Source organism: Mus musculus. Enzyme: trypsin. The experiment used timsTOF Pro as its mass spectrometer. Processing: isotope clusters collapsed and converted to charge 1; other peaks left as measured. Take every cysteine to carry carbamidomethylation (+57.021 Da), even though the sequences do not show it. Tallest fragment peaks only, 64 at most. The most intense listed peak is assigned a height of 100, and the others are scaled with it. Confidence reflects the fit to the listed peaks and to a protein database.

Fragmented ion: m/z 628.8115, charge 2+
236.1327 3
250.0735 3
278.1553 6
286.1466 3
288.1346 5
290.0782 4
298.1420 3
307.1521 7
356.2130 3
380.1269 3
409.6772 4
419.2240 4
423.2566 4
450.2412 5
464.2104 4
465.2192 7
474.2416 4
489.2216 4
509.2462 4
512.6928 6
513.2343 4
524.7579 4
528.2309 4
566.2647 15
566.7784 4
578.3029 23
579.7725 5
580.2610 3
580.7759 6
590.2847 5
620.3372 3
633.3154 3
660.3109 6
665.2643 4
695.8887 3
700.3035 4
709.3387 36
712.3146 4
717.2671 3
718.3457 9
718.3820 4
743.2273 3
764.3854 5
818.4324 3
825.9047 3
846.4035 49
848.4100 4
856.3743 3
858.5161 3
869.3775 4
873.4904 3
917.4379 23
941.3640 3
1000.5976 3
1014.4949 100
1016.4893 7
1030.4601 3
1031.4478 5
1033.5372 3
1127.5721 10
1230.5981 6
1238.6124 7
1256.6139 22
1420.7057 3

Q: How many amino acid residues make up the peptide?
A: 10 amino acid residues.

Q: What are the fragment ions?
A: 450.2412 = y3+ | 578.3029 = y4+ | 709.3387 = y5+ | 846.4035 = y6+ | 917.4379 = y7+ | 1014.4949 = y8+ | 1127.5721 = y9+ | 286.1466 = y2-NH3+ | 1256.6139 = precursor+

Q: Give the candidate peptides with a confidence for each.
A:
* ELPAHMQFQR | 99%

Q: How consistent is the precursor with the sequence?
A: The calculated m/z is 628.8139, so the error is -3.8 ppm.

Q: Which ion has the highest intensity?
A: m/z 1014.4949 = y8+; the last 8 residues (PAHMQFQR), charge 1+.